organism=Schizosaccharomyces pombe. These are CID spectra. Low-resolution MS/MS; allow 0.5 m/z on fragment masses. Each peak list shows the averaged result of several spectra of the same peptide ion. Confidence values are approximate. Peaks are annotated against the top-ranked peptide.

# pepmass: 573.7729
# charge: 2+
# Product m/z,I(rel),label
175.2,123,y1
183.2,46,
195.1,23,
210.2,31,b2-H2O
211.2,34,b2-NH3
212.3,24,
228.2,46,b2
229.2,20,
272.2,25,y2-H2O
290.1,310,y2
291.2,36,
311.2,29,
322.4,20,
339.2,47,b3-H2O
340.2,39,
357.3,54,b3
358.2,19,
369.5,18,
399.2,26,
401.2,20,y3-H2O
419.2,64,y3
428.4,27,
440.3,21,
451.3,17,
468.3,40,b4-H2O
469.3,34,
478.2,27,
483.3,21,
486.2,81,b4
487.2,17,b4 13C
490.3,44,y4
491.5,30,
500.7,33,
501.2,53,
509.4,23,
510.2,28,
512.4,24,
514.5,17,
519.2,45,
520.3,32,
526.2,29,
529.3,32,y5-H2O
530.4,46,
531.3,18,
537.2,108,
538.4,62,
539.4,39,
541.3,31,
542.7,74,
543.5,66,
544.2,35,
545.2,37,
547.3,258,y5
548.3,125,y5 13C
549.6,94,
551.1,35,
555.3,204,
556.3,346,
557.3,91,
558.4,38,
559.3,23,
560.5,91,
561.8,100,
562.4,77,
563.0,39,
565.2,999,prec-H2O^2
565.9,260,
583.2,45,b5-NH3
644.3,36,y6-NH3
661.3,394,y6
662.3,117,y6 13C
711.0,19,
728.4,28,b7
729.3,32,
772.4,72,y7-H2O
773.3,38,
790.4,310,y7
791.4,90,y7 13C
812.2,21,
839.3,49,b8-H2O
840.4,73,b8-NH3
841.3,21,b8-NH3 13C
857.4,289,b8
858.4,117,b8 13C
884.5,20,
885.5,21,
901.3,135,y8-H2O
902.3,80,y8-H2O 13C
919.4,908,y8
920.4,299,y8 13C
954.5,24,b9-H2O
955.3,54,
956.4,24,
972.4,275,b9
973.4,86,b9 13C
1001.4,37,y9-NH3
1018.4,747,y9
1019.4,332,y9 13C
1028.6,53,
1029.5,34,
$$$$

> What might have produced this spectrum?
KVEENGAEDR (confidence 99%)

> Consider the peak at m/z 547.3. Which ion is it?
Peak m/z 547.3 -> y5: the last 5 residues (GAEDR), charge 1+.

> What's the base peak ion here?
m/z 565.2 is due to prec-H2O^2, that is, the whole peptide after loss of water.

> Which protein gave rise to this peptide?
Heat shock protein 90 homolog (swo1, P41887), residues 624 to 633.